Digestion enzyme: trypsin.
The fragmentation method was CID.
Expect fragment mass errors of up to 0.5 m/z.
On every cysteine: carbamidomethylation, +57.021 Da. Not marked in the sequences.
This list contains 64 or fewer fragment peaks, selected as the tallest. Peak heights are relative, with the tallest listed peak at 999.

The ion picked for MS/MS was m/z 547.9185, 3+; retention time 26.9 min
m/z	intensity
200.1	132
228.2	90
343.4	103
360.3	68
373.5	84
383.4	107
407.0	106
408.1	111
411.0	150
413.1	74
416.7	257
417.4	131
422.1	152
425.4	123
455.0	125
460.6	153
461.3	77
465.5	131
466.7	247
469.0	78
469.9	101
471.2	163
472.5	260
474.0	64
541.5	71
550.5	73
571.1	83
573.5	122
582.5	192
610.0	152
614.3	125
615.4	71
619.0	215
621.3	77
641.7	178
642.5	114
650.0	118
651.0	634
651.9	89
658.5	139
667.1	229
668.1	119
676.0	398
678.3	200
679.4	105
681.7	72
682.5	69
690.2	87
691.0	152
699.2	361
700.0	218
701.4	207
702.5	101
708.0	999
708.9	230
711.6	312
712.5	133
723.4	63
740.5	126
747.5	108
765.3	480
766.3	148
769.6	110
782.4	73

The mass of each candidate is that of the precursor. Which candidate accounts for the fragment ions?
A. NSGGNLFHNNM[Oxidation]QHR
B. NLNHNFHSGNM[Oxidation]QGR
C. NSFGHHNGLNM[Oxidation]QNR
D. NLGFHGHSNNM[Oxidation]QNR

B
Ion types: b and y; matched: 5 for A, 11 for B, 4 for C and 6 for D.

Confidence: fairly high
Peak annotations: 200.1 a2, 228.2 b2, 360.3 y3, 383.4 y7(2+), 461.3 b4-18, 582.5 y10(2+), 621.3 y5, 641.7 b11(2+) or y11-18(2+), 651.0 y11(2+), 678.3 y6, 679.4 y6 isotope, 708.0 y12(2+), 723.4 b6-17, 740.5 b6, 765.3 y7, 766.3 y7 isotope